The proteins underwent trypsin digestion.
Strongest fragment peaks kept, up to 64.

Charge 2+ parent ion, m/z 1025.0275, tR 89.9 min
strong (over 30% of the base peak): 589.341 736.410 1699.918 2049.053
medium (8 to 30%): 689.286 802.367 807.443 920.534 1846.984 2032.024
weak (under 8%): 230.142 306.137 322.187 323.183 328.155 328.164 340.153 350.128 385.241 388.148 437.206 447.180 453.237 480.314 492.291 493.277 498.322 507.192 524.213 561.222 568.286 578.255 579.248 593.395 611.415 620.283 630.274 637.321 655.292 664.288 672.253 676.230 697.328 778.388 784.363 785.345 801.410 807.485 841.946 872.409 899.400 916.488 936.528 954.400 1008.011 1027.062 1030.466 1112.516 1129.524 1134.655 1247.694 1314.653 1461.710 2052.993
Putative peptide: SDFPNQINNVLAFPGIFR (99%)
Modified residues: none
Formula: C95H141N25O26
Calculated monoisotopic mass: 2048.0480 Da
Error: -3.7 ppm
Backbone bonds with an ion: 13 of 17
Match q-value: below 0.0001
Stretches of unproven order: S1-D2, G15-I16, F17-R18
Peak identities:
y2: 322.187
b3: 350.128
b4: 447.180
y4: 492.291
b5: 561.222
y5: 589.341
b6-NH3: 672.253
b6: 689.286
y6: 736.410
b7-H2O: 784.363
b7-NH3: 785.345
b7: 802.367
y7: 807.443
y15-NH3++: 841.946
b8-NH3: 899.400
y8: 920.534
b9: 1030.466
b10-NH3: 1112.516
b10: 1129.524
y11: 1247.694
y15: 1699.918
y16: 1846.984
p: 2049.053